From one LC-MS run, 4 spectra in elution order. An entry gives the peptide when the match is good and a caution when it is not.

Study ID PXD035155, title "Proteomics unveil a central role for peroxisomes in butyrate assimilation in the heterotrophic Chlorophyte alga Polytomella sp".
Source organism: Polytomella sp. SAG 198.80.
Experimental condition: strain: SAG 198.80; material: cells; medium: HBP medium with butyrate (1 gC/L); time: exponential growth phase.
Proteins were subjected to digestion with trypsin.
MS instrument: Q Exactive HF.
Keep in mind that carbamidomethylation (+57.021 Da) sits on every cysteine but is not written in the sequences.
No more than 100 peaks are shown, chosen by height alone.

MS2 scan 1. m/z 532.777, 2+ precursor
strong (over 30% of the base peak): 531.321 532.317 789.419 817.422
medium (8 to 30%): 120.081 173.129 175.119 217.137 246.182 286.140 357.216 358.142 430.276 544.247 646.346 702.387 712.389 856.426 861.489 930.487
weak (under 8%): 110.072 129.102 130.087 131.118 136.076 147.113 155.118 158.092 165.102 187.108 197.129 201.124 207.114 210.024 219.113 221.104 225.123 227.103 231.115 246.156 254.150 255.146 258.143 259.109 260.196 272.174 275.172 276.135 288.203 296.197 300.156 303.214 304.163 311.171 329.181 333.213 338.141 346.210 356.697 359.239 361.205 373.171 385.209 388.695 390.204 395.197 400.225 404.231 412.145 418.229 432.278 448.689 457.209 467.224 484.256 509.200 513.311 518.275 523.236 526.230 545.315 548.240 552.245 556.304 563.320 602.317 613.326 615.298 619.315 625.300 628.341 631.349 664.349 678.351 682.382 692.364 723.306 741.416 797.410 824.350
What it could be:
* FQPEMVSVK (confidence 0.99)
Peak labels:
mz,ion
789.419,y(7)
120.081,F immonium
358.142,int PEM
246.182,y(2)
544.247,int PEMVS
147.113,y(1)
692.364,y(6)
129.102,y(1)-H2O
563.320,y(5)
457.209,int PEMV
333.213,y(3)
432.278,y(4)
545.315,y(5)-H2O
259.109,b(2)-NH3
276.135,b(2)
130.087,y(1)-NH3

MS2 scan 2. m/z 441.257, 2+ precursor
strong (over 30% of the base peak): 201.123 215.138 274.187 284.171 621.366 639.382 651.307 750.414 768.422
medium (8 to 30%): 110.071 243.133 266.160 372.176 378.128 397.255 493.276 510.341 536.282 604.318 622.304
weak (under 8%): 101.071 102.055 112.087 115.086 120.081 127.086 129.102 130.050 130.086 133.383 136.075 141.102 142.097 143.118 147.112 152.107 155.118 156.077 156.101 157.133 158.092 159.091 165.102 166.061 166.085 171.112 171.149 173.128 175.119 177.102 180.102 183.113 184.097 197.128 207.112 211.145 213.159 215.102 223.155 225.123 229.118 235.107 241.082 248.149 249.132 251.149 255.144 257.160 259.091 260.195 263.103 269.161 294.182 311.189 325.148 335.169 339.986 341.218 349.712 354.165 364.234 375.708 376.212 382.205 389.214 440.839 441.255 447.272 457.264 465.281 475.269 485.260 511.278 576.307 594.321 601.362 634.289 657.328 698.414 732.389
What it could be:
* IEELHLK (confidence 0.35)
* IEEHLLK (confidence 0.05)
The peaks leave doubt about the order of one residue pair.
Peak labels, assuming the first:
mz,ion
768.422,y(6)
639.382,y(5)
621.366,y(5)-H2O
750.414,y(6)-H2O
215.138,a(2)
372.176,b(3)
243.133,b(2)
510.341,y(4)
397.255,y(3)
493.276,int ELHL
110.071,H immonium
251.149,int LH
485.260,b(4)
354.165,b(3)-H2O
129.102,y(1)-H2O
375.708,y(6)-H2O++
259.091,int EE
364.234,int LHL
147.112,y(1)
130.086,y(1)-NH3
457.264,a(4)
311.189,y(5)-H2O++
102.055,E immonium
223.155,int LH-CO
241.082,int EE-H2O
441.255,p++
376.212,y(6)-H2O++ isotope
260.195,y(2)
225.123,b(2)-H2O

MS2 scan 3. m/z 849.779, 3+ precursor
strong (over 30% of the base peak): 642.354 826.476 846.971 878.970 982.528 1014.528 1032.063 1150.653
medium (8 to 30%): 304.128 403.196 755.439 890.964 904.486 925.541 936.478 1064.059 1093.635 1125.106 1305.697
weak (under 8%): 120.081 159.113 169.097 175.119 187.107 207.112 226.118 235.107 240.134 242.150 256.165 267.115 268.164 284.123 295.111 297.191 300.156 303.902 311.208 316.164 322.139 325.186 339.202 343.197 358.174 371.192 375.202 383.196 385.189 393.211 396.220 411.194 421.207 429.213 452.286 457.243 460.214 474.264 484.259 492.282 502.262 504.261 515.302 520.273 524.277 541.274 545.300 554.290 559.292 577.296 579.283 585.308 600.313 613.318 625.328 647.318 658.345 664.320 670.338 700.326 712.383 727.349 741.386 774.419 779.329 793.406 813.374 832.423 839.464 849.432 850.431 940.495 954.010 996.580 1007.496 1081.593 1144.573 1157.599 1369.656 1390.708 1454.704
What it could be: no confident match

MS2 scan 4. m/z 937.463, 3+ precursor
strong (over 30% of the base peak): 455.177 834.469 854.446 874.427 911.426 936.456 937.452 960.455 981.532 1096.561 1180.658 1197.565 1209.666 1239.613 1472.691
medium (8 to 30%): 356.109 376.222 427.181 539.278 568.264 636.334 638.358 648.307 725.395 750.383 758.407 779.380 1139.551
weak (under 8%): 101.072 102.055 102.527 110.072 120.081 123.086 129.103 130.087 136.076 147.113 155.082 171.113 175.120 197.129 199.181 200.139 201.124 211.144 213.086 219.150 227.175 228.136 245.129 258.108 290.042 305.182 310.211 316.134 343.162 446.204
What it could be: no reliable match